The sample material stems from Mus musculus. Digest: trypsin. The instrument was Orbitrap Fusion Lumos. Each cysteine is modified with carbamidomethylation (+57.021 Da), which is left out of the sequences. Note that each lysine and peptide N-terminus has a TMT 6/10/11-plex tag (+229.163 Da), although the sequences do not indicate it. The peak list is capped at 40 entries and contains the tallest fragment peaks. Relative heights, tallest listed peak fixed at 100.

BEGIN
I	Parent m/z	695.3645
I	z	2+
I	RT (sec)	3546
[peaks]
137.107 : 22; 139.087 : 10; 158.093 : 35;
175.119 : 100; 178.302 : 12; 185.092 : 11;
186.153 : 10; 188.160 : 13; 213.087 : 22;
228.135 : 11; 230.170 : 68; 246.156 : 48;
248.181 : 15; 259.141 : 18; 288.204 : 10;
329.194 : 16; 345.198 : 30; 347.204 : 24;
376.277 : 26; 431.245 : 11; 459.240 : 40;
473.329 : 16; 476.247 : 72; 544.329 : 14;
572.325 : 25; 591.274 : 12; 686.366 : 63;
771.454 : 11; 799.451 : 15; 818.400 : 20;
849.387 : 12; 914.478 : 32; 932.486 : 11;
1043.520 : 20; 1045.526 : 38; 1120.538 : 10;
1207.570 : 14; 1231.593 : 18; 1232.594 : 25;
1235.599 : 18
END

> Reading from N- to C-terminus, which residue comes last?
Arginine (R).

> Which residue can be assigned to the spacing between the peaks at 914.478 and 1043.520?
The gap comes to 129.042. The residue that fits is glutamate (E), residue mass 129.043.

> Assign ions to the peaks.
158.09 [y1-NH3]; 175.12 [y1]; 228.14 [int NI]; 230.17 [whole tag]; 259.14 [y2-NH3]; 329.19 [y3-H2O]; 345.20 [b1]; 347.20 [y3]; 431.25 [a2]; 459.24 [b2]; 476.25 [y4]; 544.33 [a3]; 572.33 [b3]; 591.27 [y5]; 686.37 [b4]; 771.45 [a5]; 799.45 [b5]; 818.40 [y7]; 914.48 [b6]; 1043.52 [b7]; 1045.53 [y9]

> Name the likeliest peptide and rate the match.
DNINIDEATR
How sure: 99%

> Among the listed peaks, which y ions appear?
y1, y3, y4, y5, y7 and y9.

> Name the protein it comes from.
Ras-related protein Rab-32 (Rab32, Q9CZE3), residues 175 to 184.

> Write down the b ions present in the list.
b1, b2, b3, b4, b5, b6 and b7.

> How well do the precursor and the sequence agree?
+3.3 ppm, based on a calculated m/z of 695.3622.